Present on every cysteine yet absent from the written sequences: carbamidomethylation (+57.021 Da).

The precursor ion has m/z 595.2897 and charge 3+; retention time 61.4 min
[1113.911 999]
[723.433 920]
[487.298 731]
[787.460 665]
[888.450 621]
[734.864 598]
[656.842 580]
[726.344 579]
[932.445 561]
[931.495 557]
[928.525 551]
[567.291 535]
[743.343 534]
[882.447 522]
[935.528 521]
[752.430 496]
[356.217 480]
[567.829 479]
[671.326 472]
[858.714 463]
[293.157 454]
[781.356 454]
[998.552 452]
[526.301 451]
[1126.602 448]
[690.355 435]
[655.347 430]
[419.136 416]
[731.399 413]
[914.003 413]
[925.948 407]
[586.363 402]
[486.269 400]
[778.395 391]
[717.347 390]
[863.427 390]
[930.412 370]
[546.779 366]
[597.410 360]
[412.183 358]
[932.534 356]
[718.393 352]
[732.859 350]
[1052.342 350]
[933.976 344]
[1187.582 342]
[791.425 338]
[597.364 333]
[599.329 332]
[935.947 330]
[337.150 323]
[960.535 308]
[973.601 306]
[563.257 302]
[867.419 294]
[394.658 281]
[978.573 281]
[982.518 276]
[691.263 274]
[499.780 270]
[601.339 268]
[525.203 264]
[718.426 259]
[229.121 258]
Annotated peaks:
723.433: y6
487.298: y4
734.864: y11++
726.344: y11-NH3++
998.552: y8
586.363: y5
499.780: y8++
Peptide candidates: {"ESVYCFFQHVLAQR": "90%"}
Molecular formula: C81H118N22O22S; Precursor mass error: -2.2 ppm; Explained intensity: 14%; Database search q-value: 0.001; Neutral mass: 1782.847 Da; Stretches of unproven order: E1-V3, Y4-F6, F7-Q8, L11-R14

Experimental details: The sample analysed here came from Arabidopsis thaliana. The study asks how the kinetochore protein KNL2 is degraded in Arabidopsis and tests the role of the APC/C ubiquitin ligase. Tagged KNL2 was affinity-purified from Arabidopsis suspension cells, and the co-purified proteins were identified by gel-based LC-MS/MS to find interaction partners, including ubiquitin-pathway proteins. Experimental condition: extract: IgG bead affinity purification, in-gel tryptic digest. Protein digestion was performed with trypsin. MS instrument: maXis.